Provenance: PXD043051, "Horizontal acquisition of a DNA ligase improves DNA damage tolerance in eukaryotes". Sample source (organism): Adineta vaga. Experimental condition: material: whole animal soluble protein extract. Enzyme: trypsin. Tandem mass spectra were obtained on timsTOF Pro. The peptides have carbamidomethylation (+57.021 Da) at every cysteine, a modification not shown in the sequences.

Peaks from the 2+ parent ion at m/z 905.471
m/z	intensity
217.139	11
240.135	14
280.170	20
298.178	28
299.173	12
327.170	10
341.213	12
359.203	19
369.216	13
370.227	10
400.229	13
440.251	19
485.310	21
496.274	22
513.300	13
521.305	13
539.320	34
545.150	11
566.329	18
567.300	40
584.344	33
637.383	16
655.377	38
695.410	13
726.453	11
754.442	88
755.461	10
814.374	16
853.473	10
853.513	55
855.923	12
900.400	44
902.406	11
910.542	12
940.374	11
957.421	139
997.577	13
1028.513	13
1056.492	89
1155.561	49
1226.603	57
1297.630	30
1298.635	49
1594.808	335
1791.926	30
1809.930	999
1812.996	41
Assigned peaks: y3 = 359.203, y5 = 567.300, y8 = 900.400, y9 = 957.421, y10 = 1056.492, y11 = 1155.561, y12 = 1226.603, y13 = 1297.630, y16 = 1594.808, b5 = 513.300, b6 = 584.344, b7 = 655.377, b8 = 754.442, b9 = 853.513, b10 = 910.542, b11 = 997.577, b5-NH3 = 496.274, b6-H2O = 566.329, a5 = 485.310, a8 = 726.453, precursor = 1809.930, int(PSI) = 298.178, int(PSIA) = 369.216, int(PSIAA) = 440.251, int(PSIAAV) = 539.320
Best match: SKPSIAAVVGSMDAHPSR [confident]
Intensity explained: 86% | Bonds covered: 10 of 17 | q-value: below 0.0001 | Measured neutral mass: 1808.927 Da